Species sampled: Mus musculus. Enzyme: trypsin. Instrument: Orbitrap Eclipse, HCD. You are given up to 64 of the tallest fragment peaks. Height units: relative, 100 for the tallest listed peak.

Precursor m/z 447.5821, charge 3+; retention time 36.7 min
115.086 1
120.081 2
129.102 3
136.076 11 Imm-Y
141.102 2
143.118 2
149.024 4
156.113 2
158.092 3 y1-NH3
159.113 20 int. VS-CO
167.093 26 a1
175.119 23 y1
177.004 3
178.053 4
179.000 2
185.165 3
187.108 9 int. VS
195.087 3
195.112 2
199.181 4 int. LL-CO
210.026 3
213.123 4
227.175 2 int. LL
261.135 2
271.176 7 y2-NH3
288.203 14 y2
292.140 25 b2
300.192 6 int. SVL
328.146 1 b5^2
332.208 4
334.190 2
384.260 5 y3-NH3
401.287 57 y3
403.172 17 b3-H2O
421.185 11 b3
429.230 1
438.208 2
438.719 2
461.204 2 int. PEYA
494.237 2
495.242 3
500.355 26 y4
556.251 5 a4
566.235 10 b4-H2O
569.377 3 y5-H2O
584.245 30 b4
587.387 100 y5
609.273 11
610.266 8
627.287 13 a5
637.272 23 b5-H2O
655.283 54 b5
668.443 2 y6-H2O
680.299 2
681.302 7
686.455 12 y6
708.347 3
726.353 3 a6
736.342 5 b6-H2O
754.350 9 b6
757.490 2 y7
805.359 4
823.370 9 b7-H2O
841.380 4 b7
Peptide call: H[Carbamidomethyl]PEYAVSVLLR
Confidence in the match: 45%
Not ruled out: [Carbamidomethyl]-HPEYAVSVLLR [45%]
The site of the modification is ambiguous.
Protein: Albumin (ALB, P02769)
Species: Bos taurus